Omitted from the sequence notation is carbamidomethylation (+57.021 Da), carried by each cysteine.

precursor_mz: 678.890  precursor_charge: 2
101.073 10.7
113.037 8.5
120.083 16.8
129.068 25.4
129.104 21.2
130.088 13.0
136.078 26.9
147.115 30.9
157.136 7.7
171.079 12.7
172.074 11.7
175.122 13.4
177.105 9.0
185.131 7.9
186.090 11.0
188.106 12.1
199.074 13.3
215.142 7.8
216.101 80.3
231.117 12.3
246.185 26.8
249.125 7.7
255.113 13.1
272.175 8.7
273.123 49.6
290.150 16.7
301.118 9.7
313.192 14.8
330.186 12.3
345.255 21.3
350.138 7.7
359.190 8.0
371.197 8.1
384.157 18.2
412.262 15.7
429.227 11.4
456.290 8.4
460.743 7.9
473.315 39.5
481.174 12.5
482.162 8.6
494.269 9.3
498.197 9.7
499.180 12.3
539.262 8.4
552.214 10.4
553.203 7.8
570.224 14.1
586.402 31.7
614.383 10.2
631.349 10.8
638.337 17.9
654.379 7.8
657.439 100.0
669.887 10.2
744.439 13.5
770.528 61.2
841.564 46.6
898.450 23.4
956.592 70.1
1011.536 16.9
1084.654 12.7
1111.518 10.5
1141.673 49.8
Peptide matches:
1) TNGQDAIAIQVVK (confident)
Modified residues: none; Theoretical neutral mass: 1355.7409 Da; Share of listed intensity explained: 69%; Bonds covered: 11 of 12; Precursor neutral mass: 1355.765 Da; Residues the ladder does not order: T1-N2
Matched peaks: 101.073 = imm Q | 129.104 = y1-H2O | 130.088 = y1-NH3 | 147.115 = y1 | 157.136 = int AI-CO | 172.074 = int NG | 185.131 = int AI | 186.090 = int GQ | 188.106 = a2 | 199.074 = b2-NH3 | 216.101 = b2 | 246.185 = y2 | 255.113 = b3-H2O | 273.123 = b3 | 301.118 = int GQD | 313.192 = int AIQ | 345.255 = y3 | 371.197 = int DAIA | 384.157 = b4-NH3 | 412.262 = int AIQV | 456.290 = y4-NH3 | 473.315 = y4 | 498.197 = b5-H2O | 499.180 = b5-NH3 | 570.224 = b6-NH3 | 586.402 = y5 | 657.439 = y6 | 669.887 = p-H2O^2 | 770.528 = y7 | 841.564 = y8 | 956.592 = y9 | 1084.654 = y10 | 1141.673 = y11

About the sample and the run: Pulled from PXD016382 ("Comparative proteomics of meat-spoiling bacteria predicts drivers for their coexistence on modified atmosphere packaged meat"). Sample details: material: bacterial cells; medium: meat simulation medium; time: exponential growth phase. The proteins underwent trypsin digestion. Instrument: Q Exactive HF-X, HCD.